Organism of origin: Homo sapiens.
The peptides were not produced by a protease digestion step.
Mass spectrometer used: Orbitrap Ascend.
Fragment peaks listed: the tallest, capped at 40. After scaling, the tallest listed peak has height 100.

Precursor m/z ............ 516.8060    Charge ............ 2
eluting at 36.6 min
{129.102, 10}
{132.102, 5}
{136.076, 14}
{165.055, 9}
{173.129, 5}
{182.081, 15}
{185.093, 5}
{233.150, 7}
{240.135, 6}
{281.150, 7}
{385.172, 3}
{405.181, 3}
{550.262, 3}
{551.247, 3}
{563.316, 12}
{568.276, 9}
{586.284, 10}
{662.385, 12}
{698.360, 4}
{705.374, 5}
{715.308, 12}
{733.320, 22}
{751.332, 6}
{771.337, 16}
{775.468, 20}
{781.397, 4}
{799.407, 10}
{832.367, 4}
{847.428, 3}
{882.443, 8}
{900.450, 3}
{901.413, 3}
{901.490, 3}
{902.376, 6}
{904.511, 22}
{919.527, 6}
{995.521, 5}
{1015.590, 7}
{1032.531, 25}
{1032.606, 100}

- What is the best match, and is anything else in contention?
  KEIVSSTRL
Confidence: firm, 99%

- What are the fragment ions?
  132.102 = y1, 240.135 = b2-H2O, 563.316 = y5, 662.385 = y6, 775.468 = y7, 904.511 = y8, 1032.606 = p

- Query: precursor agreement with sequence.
  Using the theoretical m/z of 516.8060, one obtains an error of -0.1 ppm.